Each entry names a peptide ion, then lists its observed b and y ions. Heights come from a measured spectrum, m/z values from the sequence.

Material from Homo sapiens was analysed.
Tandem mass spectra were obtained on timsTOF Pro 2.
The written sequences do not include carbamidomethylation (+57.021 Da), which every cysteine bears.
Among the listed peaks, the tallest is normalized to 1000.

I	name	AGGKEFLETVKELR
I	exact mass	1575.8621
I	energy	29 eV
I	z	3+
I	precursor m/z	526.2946
273.174 ... 358 "y4(2+)"
288.203 ... 912 "y2"
314.182 ... 340 "b4"
417.246 ... 742 "y3"
437.753 ... 346 "y7(2+)"
443.225 ... 579 "b5"
494.295 ... 245 "y8(2+)"
545.341 ... 1000 "y4"
567.830 ... 591 "y9(2+)"
580.819 ... 478 "b11(2+)"
590.293 ... 705 "b6"
632.351 ... 610 "y10(2+)"
644.409 ... 365 "y5"
645.340 ... 484 "b12(2+)"
696.398 ... 887 "y11(2+)"
703.377 ... 541 "b7"
724.909 ... 736 "y12(2+)"
745.457 ... 403 "y6"
753.420 ... 899 "y13(2+)"
832.420 ... 333 "b8"
874.499 ... 522 "y7"
933.468 ... 245 "b9"
987.583 ... 403 "y8"
1263.694 ... 76 "y10"
$$$$

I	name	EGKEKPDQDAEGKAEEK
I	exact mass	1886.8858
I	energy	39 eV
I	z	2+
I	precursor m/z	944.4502
405.198 ... 544 "y3"
476.235 ... 289 "y4"
572.304 ... 478 "b5"
661.352 ... 1000 "y6"
784.384 ... 600 "b7"
790.394 ... 122 "y7"
1104.517 ... 244 "y10"
1227.549 ... 622 "b11"
1316.596 ... 267 "y12"
$$$$

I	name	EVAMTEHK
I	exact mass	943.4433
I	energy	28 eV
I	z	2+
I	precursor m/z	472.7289
229.118 ... 39 "b2"
284.172 ... 161 "y2"
300.155 ... 31 "b3"
413.214 ... 68 "y3"
514.262 ... 422 "y4"
532.244 ... 26 "b5"
645.302 ... 346 "y5"
661.286 ... 21 "b6"
716.340 ... 1000 "y6"
798.345 ... 39 "b7"
815.408 ... 72 "y7"
$$$$